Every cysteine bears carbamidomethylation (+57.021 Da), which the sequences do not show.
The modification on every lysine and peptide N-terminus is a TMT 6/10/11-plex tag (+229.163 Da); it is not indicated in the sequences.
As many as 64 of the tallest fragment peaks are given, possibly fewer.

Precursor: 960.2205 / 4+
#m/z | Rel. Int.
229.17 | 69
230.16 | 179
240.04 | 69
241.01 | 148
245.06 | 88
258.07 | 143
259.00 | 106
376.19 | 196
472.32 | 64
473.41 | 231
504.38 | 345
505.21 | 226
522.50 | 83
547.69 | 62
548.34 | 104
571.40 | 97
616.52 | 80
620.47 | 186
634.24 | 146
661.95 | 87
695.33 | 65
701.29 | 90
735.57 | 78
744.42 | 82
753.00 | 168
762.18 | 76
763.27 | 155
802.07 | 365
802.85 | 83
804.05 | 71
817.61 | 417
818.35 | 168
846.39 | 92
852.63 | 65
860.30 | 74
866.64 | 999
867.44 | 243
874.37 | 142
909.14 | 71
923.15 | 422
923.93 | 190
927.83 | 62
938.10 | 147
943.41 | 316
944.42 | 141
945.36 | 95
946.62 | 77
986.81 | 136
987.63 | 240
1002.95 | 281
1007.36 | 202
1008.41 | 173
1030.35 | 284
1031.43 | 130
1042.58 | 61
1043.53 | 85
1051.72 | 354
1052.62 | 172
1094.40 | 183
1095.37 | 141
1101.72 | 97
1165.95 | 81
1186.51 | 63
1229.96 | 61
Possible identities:
  FKT(ph)QPVTFDEIQEVEEEGVSPM(ox)EEEK: probable
Modified residues: phosphorylation on T3 and oxidation on M22 | Monoisotopic mass: 3836.8564 Da | Explained intensity: 58% | Protein: Uncharacterized protein C11orf96 (C11orf96, Q7Z7L8) | Position in protein: 53-78 | Observed mass: 3836.853 Da | Order taken from the database: F1-Q4, P5-V6, T7-F8, V14-E15, E17-V19, P21-M22
Fragment assignments: 866.64 [b10^2]; 923.15 [b11^2]; 817.61 [b10-98^2]; 802.07 [b9^2]; 1051.72 [b13^2]; 504.38 [y6^2]; 1002.95 [b13-98^2]; 473.41 [b4-98^2]; 505.21 [y2]; 1007.36 [y6]; 376.19 [y1]; 620.47 [b6^2]; 1094.40 [y7]; 753.00 [b9-98^2]; 763.27 [y4]; 938.10 [b12-98^2]; 634.24 [y3]; 874.37 [b11-98^2]; 1095.37 [y7 isotope]; 986.81 [b12^2]; 571.40 [b6-98^2]; 1043.53 [b4]; 744.42 [b8^2]; 1165.95 [b15^2]; 695.33 [b8-98^2]; 547.69 [y7^2]; 1229.96 [b16^2]; 1042.58 [b5-98]

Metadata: Sample: Homo sapiens. Conditions of this sample: material: liver biopsy; clinical group: chronic hepatitis C virus infection; treatment: before and after direct-acting antiviral therapy mixed in TMT plex. Instrument: Orbitrap Fusion. The fragment scans are low resolution (about ±0.5 m/z).